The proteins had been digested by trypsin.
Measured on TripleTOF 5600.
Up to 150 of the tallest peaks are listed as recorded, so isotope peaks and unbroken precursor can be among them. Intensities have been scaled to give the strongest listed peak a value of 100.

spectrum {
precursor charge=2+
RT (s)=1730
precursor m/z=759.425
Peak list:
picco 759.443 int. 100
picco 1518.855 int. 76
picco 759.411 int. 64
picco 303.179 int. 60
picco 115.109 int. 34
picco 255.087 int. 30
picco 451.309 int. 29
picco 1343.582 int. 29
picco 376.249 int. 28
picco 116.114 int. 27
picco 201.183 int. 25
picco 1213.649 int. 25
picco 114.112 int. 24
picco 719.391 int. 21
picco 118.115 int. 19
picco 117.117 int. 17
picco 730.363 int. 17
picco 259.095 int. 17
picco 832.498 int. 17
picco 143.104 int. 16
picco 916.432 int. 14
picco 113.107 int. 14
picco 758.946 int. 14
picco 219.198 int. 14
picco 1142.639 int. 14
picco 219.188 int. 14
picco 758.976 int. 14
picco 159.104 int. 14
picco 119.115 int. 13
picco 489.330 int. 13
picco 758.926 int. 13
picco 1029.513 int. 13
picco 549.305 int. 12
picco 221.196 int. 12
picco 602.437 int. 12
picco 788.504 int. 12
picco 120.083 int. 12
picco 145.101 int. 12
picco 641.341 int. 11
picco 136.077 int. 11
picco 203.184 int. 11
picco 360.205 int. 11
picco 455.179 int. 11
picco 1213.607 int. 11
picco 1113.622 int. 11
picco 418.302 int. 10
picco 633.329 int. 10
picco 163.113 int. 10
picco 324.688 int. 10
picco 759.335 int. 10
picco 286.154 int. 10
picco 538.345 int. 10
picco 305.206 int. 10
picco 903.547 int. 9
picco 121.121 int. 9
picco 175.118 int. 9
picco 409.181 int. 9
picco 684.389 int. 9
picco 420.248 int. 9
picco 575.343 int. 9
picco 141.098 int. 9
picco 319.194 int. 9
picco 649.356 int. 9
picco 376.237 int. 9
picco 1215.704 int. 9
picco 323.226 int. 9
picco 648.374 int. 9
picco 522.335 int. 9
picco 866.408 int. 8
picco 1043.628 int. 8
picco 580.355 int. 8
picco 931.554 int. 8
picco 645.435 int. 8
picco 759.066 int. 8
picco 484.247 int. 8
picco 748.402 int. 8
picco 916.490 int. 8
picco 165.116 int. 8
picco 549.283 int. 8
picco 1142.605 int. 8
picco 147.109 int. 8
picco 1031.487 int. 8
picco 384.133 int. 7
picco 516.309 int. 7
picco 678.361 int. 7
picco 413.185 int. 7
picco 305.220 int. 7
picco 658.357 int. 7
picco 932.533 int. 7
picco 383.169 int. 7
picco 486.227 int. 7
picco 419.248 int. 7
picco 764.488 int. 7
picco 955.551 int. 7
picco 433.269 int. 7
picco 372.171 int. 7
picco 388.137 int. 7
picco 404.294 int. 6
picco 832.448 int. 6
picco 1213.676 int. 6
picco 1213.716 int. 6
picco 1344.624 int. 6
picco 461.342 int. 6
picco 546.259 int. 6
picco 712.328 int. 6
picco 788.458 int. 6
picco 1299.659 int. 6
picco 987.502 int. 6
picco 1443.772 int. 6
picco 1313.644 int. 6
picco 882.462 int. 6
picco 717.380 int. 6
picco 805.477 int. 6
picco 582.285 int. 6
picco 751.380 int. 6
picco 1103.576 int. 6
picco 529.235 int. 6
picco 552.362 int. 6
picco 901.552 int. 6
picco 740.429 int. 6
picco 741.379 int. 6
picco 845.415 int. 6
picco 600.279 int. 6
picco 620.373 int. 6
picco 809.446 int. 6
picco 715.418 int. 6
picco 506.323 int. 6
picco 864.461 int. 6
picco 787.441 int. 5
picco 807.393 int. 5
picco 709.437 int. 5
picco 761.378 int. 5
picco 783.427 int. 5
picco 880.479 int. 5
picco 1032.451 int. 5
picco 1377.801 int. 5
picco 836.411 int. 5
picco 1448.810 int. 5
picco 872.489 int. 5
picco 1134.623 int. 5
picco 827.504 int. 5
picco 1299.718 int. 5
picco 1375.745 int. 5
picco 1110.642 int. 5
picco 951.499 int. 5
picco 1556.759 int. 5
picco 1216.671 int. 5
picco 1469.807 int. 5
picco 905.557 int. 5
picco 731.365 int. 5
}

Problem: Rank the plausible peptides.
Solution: [+304.2054]-ALLADLAAGDQR
Confidence: 0.99
Not ruled out: nothing close

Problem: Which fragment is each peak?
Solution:
mz,ion
113.107,reporter
114.112,reporter
115.109,reporter
116.114,reporter
117.117,reporter
118.115,reporter
119.115,reporter
121.121,reporter
175.118,y1
286.154,y2-NH3
303.179,y2
376.249,b1
461.342,a2
489.330,b2
529.235,y5-NH3
546.259,y5
600.279,y6-NH3
845.415,y8
901.552,b6
916.432,y9
1029.513,y10
1043.628,b8
1142.605,y11
1215.704,b10

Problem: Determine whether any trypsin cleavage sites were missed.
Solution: Zero missed sites.

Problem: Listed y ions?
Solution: y1, y2, y5, y8, y9, y10 and y11.

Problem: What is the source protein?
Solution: Sucrose transport protein (Ahy_B09g099216, A0A444XTA2), residues 211 to 222 (not unique: other genes encoding it, 3).

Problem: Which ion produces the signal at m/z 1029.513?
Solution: The signal at m/z 1029.513 corresponds to y10, namely the last 10 residues (LADLAAGDQR), charge 1+.